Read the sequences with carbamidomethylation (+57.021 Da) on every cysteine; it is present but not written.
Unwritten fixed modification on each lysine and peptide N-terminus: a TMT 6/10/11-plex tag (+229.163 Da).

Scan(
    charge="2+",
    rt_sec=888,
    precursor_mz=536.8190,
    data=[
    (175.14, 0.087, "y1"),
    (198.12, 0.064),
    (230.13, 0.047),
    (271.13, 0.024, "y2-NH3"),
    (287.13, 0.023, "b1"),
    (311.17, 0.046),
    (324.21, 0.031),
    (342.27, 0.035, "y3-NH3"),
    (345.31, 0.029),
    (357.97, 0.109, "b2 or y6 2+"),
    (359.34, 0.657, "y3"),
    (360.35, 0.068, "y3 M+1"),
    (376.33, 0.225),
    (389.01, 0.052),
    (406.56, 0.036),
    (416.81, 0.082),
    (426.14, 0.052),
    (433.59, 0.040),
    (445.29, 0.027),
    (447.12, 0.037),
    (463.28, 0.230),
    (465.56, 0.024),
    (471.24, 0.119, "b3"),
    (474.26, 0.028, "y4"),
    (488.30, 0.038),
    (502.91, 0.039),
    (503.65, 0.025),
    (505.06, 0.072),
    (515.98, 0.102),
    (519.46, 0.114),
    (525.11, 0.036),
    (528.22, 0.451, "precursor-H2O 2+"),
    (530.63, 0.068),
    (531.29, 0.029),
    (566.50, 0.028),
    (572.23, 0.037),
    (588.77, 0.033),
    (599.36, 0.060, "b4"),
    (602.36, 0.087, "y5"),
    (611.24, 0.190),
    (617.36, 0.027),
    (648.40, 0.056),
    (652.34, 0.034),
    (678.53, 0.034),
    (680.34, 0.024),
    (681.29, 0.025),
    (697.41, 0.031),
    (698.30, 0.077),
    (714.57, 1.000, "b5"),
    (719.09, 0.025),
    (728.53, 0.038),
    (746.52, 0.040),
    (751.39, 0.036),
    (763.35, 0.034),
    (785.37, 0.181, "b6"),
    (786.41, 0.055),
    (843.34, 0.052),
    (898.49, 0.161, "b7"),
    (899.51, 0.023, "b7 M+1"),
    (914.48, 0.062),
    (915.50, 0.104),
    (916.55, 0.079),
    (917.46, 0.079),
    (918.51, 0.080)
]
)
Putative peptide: GALQDALR
Probability: 0.99
Competing matches: -
PTMs: only the fixed ones
Chemical formula: C43[13C]4H82N13[15N]O14
Precursor error: -0.5 ppm
Bonds covered: 6 of 7
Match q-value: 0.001
Protein: Pericentrin (PCNT, O95613)
Position in protein: 1156-1163
Species: Homo sapiens

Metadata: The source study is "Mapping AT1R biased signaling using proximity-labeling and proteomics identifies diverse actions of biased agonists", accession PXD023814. Sample species: Homo sapiens. Sample conditions: material: cells (streptavidin-enriched proximity-labeled proteins); genotype: doxycycline-inducible AT1R-APEX overexpression; extract: biotin-streptavidin enrichment; method: TMT multiplexed labeling, Orbitrap. Enzymatic digestion was performed using trypsin. Peptide fragmentation: CID. Fragments were measured at unit resolution, so match them within 0.5 m/z.